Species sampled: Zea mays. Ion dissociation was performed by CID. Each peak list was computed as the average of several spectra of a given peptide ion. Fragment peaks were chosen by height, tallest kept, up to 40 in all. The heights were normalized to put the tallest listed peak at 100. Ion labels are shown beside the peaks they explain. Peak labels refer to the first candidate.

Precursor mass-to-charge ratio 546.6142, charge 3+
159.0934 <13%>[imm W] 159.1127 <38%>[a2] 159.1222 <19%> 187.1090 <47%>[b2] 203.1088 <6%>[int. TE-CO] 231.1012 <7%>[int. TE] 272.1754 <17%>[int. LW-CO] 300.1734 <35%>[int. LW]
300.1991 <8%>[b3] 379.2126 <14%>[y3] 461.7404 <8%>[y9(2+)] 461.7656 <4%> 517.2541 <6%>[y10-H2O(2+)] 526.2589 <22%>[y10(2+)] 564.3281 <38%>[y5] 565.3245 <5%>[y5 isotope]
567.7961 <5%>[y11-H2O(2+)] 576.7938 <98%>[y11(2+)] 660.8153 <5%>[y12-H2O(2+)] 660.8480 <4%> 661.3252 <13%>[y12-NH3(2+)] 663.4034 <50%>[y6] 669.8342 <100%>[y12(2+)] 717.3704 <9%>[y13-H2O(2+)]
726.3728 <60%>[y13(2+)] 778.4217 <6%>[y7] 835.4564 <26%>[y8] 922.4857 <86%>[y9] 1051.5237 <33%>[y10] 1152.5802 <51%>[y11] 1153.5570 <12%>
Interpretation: SVLWTESGDVGKGFR [0.99]
Chemical formula: C73H112N20O23 | Share of listed intensity explained: 95% | Order not shown by the fragments: S1-V2, G11-K12, G13-R15